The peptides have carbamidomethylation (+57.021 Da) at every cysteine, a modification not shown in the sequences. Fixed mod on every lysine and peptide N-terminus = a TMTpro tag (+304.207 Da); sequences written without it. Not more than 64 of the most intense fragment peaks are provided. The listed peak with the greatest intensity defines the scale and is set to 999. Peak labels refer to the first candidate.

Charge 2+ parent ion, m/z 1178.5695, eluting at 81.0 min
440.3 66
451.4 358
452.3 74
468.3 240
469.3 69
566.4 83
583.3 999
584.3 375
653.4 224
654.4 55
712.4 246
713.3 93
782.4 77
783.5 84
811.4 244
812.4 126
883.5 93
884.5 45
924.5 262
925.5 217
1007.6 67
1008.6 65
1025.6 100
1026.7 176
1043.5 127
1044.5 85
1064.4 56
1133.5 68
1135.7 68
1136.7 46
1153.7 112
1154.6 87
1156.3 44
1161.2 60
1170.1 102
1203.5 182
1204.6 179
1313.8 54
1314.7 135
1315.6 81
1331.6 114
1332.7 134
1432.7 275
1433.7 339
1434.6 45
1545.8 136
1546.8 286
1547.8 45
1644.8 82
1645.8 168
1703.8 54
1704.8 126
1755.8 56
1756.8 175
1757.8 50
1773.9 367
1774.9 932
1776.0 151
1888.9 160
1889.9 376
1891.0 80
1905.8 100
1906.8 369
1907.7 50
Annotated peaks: {"451.4": "y1 +K", "566.4": "y2 +D", "653.4": "y3 +S", "782.4": "y4 +E", "883.5": "y5 +T", "1043.5": "y6 +C", "1203.5": "y7 +C", "1331.6": "y8 +Q", "1432.7": "y9 +T", "1545.8": "y10 +L", "1644.8": "y11 +V", "1773.9": "y12 +E", "1888.9": "y13 +N[Deamidated]", "468.3": "b1 +Y", "583.3": "b2 +N[Deamidated]", "712.4": "b3 +E", "811.4": "b4 +V", "924.5": "b5 +L", "1025.6": "b6 +T", "1153.7": "b7 +Q", "1313.8": "b8 +C", "1703.8": "b11 +CTE", "1905.8": "b13 +SD", "1314.7": "y8-NH3", "1755.8": "y12-H2O", "1756.8": "y12-NH3", "1007.6": "b6-H2O", "1135.7": "b7-H2O", "440.3": "a1", "783.5": "a4", "452.3": "y1 M+1", "469.3": "b1 M+1", "584.3": "b2 M+1", "654.4": "y3 M+1", "713.3": "b3 M+1", "812.4": "b4 M+1", "884.5": "y5 M+1", "1044.5": "y6 M+1", "1154.6": "b7 M+1", "1315.6": "y8-NH3 M+1", "1757.8": "y12-NH3 M+1"}
Candidate peptides:
* YN[Deamidated]EVLTQCCTESDK (99%)
Elemental formula: C86[13C]14H160N20[15N]4O36S2 | Calculated monoisotopic mass: 2355.1220 Da | Mass error: +1.1 ppm | Cleavages seen: 13 of 13 | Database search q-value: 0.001 | Source protein: Albumin (Alb, P02770) | Location: 185-198 | Protein's organism: Rattus norvegicus | Measured neutral mass: 2355.124 Da | Order not fixed by the main ion series: none

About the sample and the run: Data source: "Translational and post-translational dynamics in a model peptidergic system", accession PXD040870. Species of origin: Rattus norvegicus. The digestion used trypsin. Run on Orbitrap Fusion Lumos, fragmented with CID. MS2 resolution: low (0.5 m/z tolerance).